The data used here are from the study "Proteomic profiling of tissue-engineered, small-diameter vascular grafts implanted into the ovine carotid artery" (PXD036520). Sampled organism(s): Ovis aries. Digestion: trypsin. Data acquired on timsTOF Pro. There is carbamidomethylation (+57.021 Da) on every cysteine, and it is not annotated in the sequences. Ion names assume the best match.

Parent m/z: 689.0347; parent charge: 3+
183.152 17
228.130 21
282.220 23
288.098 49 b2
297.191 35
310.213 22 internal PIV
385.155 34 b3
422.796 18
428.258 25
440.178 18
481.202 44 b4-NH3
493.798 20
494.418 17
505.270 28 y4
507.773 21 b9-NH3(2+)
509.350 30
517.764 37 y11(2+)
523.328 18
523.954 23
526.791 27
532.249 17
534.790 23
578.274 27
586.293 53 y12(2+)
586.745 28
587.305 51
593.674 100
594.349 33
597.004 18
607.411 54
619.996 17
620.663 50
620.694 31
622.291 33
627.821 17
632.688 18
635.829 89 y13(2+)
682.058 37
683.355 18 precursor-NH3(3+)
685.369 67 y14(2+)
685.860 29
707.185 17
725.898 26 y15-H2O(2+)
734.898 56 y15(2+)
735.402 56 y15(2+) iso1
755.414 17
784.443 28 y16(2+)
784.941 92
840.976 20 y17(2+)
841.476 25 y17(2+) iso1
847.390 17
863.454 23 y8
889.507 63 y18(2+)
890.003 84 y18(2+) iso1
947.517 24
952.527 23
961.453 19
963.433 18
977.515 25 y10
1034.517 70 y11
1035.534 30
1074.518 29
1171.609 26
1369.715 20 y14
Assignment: [Acetyl]-MNPIVVVVHGGGASSISKDR
Probability: 0.99
Other possibilities: -
Mods: acetylation on the N-terminus
Elemental formula: C88H149N27O28S
Error: +1.8 ppm
Precursor neutral mass: 2064.082 Da
Residues whose order the peaks leave open: M1-N2, A13-I16, S17-R20